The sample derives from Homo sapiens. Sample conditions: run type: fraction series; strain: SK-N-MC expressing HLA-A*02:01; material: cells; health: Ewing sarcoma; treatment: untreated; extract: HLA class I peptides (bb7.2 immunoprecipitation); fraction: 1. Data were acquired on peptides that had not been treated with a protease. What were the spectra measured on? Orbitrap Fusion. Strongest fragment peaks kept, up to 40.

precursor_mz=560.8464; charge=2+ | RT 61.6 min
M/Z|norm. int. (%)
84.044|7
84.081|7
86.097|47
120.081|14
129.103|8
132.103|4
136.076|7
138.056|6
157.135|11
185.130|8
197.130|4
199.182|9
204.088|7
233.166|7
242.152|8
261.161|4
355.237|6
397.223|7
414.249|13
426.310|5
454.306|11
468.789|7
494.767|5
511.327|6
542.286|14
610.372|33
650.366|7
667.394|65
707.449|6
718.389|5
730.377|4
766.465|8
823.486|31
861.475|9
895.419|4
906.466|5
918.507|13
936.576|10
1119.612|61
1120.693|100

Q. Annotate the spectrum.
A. immonium L/I 86.097; a2 157.135; b2 185.130; internal PV 197.130; b4 355.237; y4-17 397.223; y4 414.249; a5 426.310; b5 454.306; y10^2 468.789; b6 511.327; y6 610.372; y7-17 650.366; y7 667.394; b8 707.449; y8 766.465; y9 823.486; y10 936.576; precursor 1120.693

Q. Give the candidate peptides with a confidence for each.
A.
1. ALLGVGPVPARA [0.99]

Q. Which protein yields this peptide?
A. T-cell immunomodulatory protein (ITFG1, Q8TB96), residues 22 to 33.

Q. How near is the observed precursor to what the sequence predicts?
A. We calculate m/z 560.8455, so the error is +1.6 ppm.

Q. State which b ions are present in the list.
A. b2, b4, b5, b6 and b8.